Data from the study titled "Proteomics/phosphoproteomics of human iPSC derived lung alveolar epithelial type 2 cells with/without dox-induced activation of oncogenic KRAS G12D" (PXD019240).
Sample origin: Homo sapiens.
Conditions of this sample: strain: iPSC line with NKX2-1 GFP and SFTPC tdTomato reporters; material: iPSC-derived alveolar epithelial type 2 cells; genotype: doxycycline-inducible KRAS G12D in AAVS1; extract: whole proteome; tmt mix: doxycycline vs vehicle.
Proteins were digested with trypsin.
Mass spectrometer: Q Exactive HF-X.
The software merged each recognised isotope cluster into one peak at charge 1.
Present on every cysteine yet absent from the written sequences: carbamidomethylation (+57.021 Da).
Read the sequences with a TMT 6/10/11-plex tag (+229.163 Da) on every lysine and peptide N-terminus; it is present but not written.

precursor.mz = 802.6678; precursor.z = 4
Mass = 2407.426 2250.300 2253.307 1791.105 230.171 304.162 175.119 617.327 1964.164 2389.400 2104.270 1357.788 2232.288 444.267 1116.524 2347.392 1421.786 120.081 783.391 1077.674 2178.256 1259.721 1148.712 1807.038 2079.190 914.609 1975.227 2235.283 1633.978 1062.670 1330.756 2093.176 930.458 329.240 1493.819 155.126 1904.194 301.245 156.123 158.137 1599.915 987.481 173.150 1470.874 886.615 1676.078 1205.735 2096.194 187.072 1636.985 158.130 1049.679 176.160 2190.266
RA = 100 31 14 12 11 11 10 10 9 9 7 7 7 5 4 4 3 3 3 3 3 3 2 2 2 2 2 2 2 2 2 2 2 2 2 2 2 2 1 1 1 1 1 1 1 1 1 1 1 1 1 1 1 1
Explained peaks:
1062.670: y5
1421.786: y8
783.391: b5
930.458: b6
987.481: b7
1116.524: b8
1357.788: y8-CH4SO
1470.874: y9-CH4SO
1599.915: y10-CH4SO
120.081: imm. F
230.171: cleaved tag
Likeliest peptide: EYFGGFGEVESIELPM(ox)DNKTNK
Match confidence: 90%
Chemical formula: C135[13C]12H226N29[15N]3O45S
Calculated mass: 3206.6414 Da
Mass error: +0.2 ppm
Matched intensity: 12%
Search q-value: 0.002
Observed mass: 3206.642 Da